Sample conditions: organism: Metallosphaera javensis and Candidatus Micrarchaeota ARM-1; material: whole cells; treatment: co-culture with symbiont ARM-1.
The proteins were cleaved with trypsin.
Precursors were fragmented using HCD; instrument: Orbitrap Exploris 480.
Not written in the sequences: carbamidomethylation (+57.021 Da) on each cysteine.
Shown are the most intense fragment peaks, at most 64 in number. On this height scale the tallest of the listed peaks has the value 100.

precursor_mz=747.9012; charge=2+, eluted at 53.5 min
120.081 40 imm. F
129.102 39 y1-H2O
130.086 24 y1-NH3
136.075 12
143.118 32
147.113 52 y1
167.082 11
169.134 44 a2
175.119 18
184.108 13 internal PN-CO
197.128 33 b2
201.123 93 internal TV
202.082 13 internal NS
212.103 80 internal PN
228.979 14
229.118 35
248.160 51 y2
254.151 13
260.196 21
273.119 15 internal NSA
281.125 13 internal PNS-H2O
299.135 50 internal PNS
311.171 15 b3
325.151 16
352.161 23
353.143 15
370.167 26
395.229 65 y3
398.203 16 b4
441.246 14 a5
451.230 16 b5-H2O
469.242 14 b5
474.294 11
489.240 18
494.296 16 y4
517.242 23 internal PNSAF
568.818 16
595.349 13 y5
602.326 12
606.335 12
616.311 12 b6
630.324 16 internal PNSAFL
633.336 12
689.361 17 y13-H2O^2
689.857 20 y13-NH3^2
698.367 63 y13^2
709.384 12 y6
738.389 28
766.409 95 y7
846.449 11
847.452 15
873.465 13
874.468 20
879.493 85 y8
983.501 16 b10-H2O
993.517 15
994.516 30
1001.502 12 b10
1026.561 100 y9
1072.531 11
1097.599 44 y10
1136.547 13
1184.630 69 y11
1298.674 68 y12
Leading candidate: VPNSAFLGNTVFTK
Assignment confidence: 99%
Modifications: none
Molecular formula: C69H107N17O20
Calculated monoisotopic mass: 1493.7878 Da
Share of listed intensity explained: 74%
Bonds covered: 13 of 13
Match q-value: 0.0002
Precursor neutral mass: 1493.788 Da